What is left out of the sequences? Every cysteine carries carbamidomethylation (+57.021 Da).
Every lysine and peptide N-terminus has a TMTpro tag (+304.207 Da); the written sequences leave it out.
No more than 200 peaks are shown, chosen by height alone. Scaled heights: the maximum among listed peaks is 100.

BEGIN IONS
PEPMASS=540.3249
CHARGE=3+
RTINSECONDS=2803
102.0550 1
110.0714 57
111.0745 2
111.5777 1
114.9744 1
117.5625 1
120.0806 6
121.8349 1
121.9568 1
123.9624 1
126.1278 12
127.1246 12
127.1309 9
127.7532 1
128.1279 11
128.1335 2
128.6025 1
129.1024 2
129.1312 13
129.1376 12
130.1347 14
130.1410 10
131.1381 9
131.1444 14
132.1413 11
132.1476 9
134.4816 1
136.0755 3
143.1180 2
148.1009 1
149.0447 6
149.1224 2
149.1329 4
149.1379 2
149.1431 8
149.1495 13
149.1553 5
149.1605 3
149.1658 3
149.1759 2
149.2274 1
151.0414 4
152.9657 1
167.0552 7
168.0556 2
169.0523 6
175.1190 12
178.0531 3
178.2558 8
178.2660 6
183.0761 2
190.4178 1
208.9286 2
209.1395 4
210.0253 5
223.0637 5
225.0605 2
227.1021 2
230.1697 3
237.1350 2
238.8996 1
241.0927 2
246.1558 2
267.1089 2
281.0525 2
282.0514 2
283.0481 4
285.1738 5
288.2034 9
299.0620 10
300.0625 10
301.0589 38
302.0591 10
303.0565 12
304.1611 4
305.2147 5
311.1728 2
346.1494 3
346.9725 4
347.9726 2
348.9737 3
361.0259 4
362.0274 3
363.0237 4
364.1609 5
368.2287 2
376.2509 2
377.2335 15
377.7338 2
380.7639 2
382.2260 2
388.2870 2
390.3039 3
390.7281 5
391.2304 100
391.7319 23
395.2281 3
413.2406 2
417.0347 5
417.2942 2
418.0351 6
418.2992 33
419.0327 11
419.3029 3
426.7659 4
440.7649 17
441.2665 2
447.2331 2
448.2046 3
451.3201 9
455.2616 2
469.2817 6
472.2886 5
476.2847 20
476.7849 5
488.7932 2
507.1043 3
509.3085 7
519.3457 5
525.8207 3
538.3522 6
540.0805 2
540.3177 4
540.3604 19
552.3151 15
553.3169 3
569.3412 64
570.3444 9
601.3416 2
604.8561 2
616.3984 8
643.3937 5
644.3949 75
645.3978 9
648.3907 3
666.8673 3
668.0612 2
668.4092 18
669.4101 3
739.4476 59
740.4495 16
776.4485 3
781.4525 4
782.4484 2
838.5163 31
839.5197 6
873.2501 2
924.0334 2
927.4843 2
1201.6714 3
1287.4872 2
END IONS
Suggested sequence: LPEHVAVPPTVR
Probability: 99%
Runners-up: none in contention
PTMs: only the fixed ones
Calculated monoisotopic mass: 1617.9527 Da
Bond coverage: 8 of 11
Taxon: Mus musculus
Measured neutral mass: 1617.953 Da
Interpreted peaks:
imm E: 102.0550
imm H: 110.0714
imm H 13C: 111.0745
tag reporter: 126.1278
tag reporter: 127.1246
tag reporter: 127.1309
tag reporter: 128.1279
tag reporter: 128.1335
tag reporter: 129.1312
tag reporter: 129.1376
tag reporter: 130.1347
tag reporter: 130.1410
tag reporter: 131.1381
tag reporter: 131.1444
tag reporter: 132.1413
tag reporter: 132.1476
y(1)+: 175.1190
internal HV-CO: 209.1395
internal PE: 227.1021
internal HV: 237.1350
internal EH: 267.1089
y(5)++: 285.1738
cleaved tag: 305.2147
internal PEH-H2O: 346.1494
internal PEH: 364.1609
b(4)-H2O++: 382.2260
a(1)+: 390.3039
b(4)++: 391.2304
b(4)++ 13C: 391.7319
internal VPPT: 395.2281
b(1)+: 418.2992
b(1)+ 13C: 419.3029
b(5)++: 440.7649
b(5)++ 13C: 441.2665
y(4)-NH3+: 455.2616
y(4)+: 472.2886
b(6)++: 476.2847
b(6)++ 13C: 476.7849
b(7)++: 525.8207
y(5)-NH3+: 552.3151
y(5)-NH3+ 13C: 553.3169
y(5)+: 569.3412
y(5)+ 13C: 570.3444
y(11)++: 601.3416
a(3)+: 616.3984
b(3)+: 644.3949
b(3)+ 13C: 645.3978
y(6)+: 668.4092
y(6)+ 13C: 669.4101
y(7)+: 739.4476
y(7)+ 13C: 740.4495
b(4)+: 781.4525
y(8)+: 838.5163
y(8)+ 13C: 839.5197
y(11)+: 1201.6714

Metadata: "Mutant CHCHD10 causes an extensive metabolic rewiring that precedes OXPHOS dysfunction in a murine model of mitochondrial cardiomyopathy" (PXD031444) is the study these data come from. The sample was taken from Mus musculus. Experimental condition: material: heart. Peptides were generated by digestion with trypsin. Measured on Orbitrap Fusion Lumos (HCD).